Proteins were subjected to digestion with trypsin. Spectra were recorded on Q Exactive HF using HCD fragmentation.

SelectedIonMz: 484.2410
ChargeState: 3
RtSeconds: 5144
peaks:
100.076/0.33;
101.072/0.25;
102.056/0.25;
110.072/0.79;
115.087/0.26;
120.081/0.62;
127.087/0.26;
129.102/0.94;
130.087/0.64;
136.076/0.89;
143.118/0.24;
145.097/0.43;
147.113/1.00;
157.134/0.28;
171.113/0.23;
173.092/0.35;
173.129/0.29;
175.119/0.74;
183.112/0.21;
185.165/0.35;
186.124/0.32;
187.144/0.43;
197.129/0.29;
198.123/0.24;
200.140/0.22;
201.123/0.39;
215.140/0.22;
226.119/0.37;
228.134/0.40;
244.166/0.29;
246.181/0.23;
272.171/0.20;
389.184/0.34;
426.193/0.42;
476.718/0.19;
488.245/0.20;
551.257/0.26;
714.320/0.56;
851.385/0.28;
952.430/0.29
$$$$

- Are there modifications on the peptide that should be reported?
  Nope.

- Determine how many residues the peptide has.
  Residues: 12.

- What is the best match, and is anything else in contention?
  1. ATINVTHYFNDR | 99%

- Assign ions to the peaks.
    136.076 imm(Y)
  110.072 imm(H)
  175.119 y1
  120.081 imm(F)
  714.320 y5
  145.097 a2
  426.193 y6^2
  173.092 b2
  389.184 y9^3
  952.430 y7
  851.385 y6
  551.257 y4
  476.718 y7^2